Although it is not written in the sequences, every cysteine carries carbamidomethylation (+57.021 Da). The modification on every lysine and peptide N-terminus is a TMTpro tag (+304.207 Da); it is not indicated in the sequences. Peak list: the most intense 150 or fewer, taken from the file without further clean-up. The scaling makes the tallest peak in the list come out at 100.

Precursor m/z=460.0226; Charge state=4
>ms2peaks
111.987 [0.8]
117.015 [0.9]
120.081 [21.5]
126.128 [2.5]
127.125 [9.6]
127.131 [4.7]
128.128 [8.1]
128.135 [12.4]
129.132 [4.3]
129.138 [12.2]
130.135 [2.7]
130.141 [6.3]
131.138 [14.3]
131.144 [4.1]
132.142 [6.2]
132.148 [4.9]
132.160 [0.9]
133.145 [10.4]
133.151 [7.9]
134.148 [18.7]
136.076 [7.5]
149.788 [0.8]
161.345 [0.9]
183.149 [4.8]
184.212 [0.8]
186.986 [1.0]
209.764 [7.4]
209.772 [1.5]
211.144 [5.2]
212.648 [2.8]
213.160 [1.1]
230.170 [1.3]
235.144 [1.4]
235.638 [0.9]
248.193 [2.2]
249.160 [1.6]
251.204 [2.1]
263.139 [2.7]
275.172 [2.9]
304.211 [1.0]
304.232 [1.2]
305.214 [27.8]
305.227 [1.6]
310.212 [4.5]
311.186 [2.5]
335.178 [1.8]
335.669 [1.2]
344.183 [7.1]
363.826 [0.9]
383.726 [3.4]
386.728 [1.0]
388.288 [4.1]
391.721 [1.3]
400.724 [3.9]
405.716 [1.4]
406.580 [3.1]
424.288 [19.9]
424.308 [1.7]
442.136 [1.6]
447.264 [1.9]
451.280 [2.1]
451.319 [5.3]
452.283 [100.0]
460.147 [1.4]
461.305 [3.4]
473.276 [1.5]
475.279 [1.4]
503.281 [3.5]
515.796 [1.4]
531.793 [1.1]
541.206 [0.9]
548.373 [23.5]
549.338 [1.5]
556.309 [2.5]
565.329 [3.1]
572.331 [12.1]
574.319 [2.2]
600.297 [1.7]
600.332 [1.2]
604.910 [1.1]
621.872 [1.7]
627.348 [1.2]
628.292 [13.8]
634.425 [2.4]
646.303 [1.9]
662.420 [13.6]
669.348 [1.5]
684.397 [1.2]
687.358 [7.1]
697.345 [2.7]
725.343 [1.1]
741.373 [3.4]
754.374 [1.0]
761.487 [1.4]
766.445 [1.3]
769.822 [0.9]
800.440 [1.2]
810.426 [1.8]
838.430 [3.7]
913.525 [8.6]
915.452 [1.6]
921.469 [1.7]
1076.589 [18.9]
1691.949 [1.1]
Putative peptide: FPLVYILDPK and an aluminium ion in place of three protons (+23.958 Da), position not fixed by the fragments
Confidence: strong
Could also be: none close
Source protein: Alpha-2-macroglobulin (LOC103057914, A0A9F5J5F3)
Precursor neutral mass: 1836.061 Da
Fragment ions:
b1 452.28
tag ion 305.21
y2 548.37
F immonium 120.08
a1 424.29
y6 1076.59
tag reporter 134.15
tag reporter 131.14
b3 662.42
tag reporter 128.14
tag reporter 129.14
tag reporter 133.15
tag reporter 127.13
y5 913.53
tag reporter 128.13
tag reporter 133.15
Y immonium 136.08
y3 687.36
y3^2 344.18
tag reporter 130.14
tag reporter 132.14
y1 451.32
int PL 211.14
tag reporter 132.15
int PL-CO 183.15
tag reporter 127.13
int PLV 310.21
tag reporter 129.13
tag reporter 131.14
y4^2 400.72
int VY 263.14
tag reporter 130.14
tag reporter 126.13
a3 634.43
y3-H2O^2 335.18
b2 549.34
y3-H2O 669.35
int PLVY 473.28
b4 761.49
int VY-CO 235.14
y4-H2O^2 391.72
y4 800.44
y3-NH3^2 335.67
y9-H2O^2 684.40
int LV 213.16

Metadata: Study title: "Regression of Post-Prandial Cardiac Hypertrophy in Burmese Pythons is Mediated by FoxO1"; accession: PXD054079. Sampled organism(s): Python bivittatus. Experimental condition: material: heart ventricle tissue; mixed: pooled feeding timepoints (TMT multiplex). The enzyme used for digestion was trypsin. The data come from Q Exactive HF-X. The software merged each recognised isotope cluster into one peak at charge 1.